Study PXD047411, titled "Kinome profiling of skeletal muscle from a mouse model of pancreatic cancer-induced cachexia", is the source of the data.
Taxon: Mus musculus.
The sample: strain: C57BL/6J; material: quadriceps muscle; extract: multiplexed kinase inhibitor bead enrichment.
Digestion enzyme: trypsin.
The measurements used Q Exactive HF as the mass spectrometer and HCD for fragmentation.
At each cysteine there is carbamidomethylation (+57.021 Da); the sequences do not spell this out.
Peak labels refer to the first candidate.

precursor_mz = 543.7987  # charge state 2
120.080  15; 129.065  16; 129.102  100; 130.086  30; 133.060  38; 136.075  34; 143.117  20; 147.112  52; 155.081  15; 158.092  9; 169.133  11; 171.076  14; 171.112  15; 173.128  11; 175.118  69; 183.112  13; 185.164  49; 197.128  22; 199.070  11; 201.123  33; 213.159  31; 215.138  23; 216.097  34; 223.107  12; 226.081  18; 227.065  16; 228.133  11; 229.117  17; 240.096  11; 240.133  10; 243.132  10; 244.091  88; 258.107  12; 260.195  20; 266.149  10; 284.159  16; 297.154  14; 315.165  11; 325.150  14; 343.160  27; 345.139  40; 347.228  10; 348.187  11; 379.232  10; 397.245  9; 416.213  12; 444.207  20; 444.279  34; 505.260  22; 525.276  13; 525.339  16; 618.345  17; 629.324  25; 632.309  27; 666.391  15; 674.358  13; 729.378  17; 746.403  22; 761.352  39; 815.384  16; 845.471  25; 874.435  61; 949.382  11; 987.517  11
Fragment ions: 158.09 -> y1-NH3; 175.12 -> y1; 185.16 -> a2; 213.16 -> b2; 632.31 -> y5; 761.35 -> y6; 874.44 -> y7; 987.52 -> y8
Interpretation: VLLENQQSR, very high
Mods: none
Molecular formula: C45H79N15O16
Calculated monoisotopic mass: 1085.5829 Da
Mass error: -0.1 ppm
Explained intensity: 20%
Backbone bonds with an ion: 5 of 8
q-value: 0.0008
Protein match: Myosin XVIIIb (Myo18b, E9PV66)
Measured neutral mass: 1085.583 Da